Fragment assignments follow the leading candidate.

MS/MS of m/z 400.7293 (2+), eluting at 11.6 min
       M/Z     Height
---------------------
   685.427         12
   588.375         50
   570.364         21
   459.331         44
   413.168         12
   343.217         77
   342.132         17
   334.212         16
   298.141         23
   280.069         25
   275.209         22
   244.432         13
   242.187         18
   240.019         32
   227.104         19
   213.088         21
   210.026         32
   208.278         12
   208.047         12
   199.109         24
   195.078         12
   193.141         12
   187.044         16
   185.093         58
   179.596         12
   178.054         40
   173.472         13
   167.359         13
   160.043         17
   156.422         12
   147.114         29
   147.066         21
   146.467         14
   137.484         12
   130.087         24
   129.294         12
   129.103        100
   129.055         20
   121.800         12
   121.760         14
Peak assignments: 147.114 [y1+], 275.209 [y2+], 459.331 [y4+], 588.375 [y5+], 685.427 [y6+], 343.217 [y6++], 213.088 [b2+], 342.132 [b3+], 413.168 [b4+], 129.103 [y1-H2O+], 130.087 [y1-NH3+], 570.364 [y5-H2O+], 334.212 [y6-H2O++], 195.078 [b2-H2O+], 185.093 [a2+], 199.109 [int PE-CO], 227.104 [int PE], 242.187 [int LK], 298.141 [int PEA]
Putative peptide: DPEALKK (0.99)
Mods: none
Formula: C35H61N9O12
Theoretical neutral mass: 799.4440 Da
Precursor error: +0.1 ppm
Matched intensity: 62%
Protein: Heptaheme protein (KsCSTR_28150, Q1Q0T8)
Position in protein: 287-293
Observed mass: 799.444 Da
Stretches of unproven order: none

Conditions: This one is from Candidatus Kuenenia stuttgartensis. Recorded for this sample: run type: fraction series; strain: CSTR1; material: cell extract; extract: size exclusion fraction F3 (0.5 mL); fraction: F3. Digested with trypsin. Acquisition: HCD on Orbitrap Fusion.